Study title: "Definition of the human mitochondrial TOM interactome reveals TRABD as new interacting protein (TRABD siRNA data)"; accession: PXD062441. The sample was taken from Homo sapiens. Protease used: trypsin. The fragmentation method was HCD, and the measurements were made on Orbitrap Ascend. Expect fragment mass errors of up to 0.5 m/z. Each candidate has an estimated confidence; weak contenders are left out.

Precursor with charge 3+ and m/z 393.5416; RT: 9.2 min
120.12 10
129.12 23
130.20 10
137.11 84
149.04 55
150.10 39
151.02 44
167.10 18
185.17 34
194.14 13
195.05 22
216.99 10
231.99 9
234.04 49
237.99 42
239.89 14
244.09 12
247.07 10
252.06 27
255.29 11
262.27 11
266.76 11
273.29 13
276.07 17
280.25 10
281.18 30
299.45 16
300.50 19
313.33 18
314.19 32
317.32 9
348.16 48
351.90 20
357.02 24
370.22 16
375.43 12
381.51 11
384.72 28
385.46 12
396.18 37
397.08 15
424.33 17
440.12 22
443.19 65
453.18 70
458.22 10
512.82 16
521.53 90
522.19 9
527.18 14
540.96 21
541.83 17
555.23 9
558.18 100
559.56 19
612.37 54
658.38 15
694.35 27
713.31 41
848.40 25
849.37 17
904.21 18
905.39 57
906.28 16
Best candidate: K[Label:13C(6)15N(2)]HGGPK[Label:13C(6)15N(2)]DEER[Label:13C(6)15N(4)] (very high)
Modified residues: a heavy SILAC label on K1, a heavy SILAC label on K6 and a heavy SILAC label on R10; Elemental formula: C29[13C]18H77N9[15N]8O17; Theoretical neutral mass: 1177.6050 Da; Share of listed intensity explained: 38%; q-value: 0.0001; From protein: Superoxide dismutase [Cu-Zn] (SOD1, P00441); Observed mass: 1177.603 Da; Residues the ladder does not order: none
Ions assigned:
167.10,y1-H2O
185.17,y1
314.19,y2
348.16,y5(2+) or y9(3+)
370.22,b4-H2O
396.18,y6(2+)
443.19,y3
453.18,y8(2+)
521.53,y9(2+)
558.18,y4
694.35,y5
848.40,y7
849.37,y7 isotope
905.39,y8
906.28,y8 isotope